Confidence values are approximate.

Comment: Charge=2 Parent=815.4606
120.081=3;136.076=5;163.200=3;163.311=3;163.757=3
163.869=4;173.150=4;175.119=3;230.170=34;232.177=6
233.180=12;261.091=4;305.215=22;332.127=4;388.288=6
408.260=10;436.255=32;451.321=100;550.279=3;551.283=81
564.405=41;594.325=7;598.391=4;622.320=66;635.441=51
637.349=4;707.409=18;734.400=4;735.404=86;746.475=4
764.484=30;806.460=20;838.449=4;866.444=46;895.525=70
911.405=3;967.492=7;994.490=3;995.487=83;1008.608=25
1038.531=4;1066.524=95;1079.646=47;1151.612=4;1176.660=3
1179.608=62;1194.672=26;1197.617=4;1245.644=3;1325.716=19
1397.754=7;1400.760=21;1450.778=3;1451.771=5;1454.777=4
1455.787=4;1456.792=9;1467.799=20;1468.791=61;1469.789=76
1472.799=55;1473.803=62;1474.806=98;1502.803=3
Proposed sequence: (tmtpro)-MDAIMEAIK(tmtpro)
Probability correct: 99%
Molecular formula: C59[13C]14H126N12[15N]4O20S2; Calculated mass: 1628.9127 Da; Share of listed intensity explained: 65%; Cleavages seen: 8 of 8; Organism: Mus musculus; Peptide ends: one end was not made by the enzyme; Order not fixed by the main ion series: none
Assignments:
ion	m/z
ME internal	261.091
whole tag	305.215
MEA internal	332.127
a1	408.260
b1	436.255
y1	451.321
b2	551.283
y2	564.405
a3	594.325
b3	622.320
y3	635.441
a4	707.409
b4	735.404
y4-H2O	746.475
y4	764.484
prec-H2O++	806.460
a5	838.449
b5	866.444
y5	895.525
a6	967.492
b6	995.487
y6	1008.608
a7	1038.531
b7	1066.524
y7	1079.646
a8	1151.612
y8-H2O	1176.660
b8	1179.608
y8	1194.672

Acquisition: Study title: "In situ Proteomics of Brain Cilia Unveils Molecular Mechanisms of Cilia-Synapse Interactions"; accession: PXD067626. organism=Mus musculus. Sample details: extract: streptavidin-enriched biotinylated proteins; fraction: fraction 7. Cleavage enzyme: trypsin. Acquired with HCD fragmentation.